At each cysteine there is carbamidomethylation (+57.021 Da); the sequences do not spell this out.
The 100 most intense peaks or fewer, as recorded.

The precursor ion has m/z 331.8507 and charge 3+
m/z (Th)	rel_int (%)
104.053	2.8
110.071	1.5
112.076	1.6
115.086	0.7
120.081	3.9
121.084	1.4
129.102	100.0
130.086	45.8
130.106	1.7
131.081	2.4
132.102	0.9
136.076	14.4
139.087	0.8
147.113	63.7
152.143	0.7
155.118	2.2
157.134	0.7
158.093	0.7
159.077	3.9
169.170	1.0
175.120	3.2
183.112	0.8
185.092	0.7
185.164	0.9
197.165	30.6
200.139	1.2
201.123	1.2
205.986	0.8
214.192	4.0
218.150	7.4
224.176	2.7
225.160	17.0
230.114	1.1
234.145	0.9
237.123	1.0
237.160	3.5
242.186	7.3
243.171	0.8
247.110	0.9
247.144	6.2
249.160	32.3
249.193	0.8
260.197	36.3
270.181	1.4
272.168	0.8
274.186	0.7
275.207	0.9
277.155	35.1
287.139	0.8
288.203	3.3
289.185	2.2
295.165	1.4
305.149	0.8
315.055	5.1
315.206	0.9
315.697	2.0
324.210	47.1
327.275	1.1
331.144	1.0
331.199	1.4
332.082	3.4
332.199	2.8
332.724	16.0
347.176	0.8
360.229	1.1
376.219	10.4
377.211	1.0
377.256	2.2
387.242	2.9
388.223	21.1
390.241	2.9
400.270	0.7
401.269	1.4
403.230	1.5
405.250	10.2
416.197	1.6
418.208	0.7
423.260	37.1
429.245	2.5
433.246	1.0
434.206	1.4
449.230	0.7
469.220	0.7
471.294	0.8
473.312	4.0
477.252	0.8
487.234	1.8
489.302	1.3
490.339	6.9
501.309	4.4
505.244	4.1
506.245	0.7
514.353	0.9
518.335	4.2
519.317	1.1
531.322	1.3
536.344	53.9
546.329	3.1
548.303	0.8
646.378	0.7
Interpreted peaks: 104.053 [imm. M] | 129.102 [y1-H2O] | 130.086 [y1-NH3] | 130.106 [y1-H2O 13C] | 147.113 [y1] | 200.139 [y2-H2O] | 201.123 [y2-NH3] | 218.150 [y2] | 230.114 [int(SAA)] | 289.185 [y3] | 347.176 [b3] | 376.219 [y4] | 416.197 [b4-H2O] | 434.206 [b4] | 471.294 [y5-H2O] | 477.252 [a5] | 487.234 [b5-H2O] | 489.302 [y5] | 505.244 [b5] | 506.245 [b5 13C]
ID: KMSSALSAAK
Estimated probability: 99%
Other candidates: none close
Mods: none
Chemical formula: C41H76N12O14S
Theoretical neutral mass: 992.5325 Da
Precursor error: -2.2 ppm
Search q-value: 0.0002
Stretches of unproven order: K1-S3

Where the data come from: Sample origin: Bombyx mori. The sample: material: whole animal; time: egg, freshly laid (white); stage: egg. The peptides result from digestion with trypsin. Peptides were fragmented with HCD and the spectra were recorded on Orbitrap Exploris 480.